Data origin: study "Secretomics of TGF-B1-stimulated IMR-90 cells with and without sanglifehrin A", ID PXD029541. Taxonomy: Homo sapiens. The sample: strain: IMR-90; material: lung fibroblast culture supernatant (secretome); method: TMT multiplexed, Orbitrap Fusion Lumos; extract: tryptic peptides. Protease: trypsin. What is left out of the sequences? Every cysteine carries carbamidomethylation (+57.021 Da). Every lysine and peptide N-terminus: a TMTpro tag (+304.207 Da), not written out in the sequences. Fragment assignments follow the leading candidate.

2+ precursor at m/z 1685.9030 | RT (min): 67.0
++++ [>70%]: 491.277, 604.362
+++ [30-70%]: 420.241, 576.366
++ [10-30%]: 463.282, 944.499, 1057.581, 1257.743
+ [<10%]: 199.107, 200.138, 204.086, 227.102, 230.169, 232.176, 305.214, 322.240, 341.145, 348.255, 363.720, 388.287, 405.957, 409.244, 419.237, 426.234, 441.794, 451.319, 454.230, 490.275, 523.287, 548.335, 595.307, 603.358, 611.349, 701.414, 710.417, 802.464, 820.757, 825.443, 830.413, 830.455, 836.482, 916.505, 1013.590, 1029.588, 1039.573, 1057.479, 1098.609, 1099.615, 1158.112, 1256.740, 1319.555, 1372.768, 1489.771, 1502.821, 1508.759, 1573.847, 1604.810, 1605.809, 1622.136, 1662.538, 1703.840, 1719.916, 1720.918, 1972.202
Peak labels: [(451.319, "y1"), (611.349, "y2"), (710.417, "y3"), (825.443, "y4"), (1257.743, "y5"), (1372.768, "y6"), (1719.916, "y9"), (420.241, "b1"), (491.277, "b2"), (604.362, "b3"), (701.414, "b4"), (830.455, "b5"), (944.499, "b6"), (1057.581, "b7"), (1039.573, "b7-H2O"), (463.282, "a2"), (576.366, "a3"), (802.464, "a5"), (916.505, "a6"), (1029.588, "a7"), (199.107, "internal-PE-CO"), (227.102, "internal-PE"), (341.145, "internal-PEN"), (409.244, "internal-PPLT"), (454.230, "internal-IPEN"), (548.335, "internal-DK"), (595.307, "internal-PPLTAD"), (305.214, "tag ion"), (1720.918, "y9+i")]
Peptide call: DAIPENLPPLTADFAEDKDVCK
Chance of being right: 99%
Modifications: only the fixed ones | Formula: C131[13C]21H243N29[15N]6O47S | Precursor mass error: -1.0 ppm | Explained intensity: 82% | Bond coverage: 14 of 21 | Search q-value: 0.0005 | From protein: Albumin (ALB, P02769) | Residues: 319-340 | Organism: Bos taurus | Measured neutral mass: 3369.791 Da | Residues whose order the peaks leave open: P8-D13, F14-E16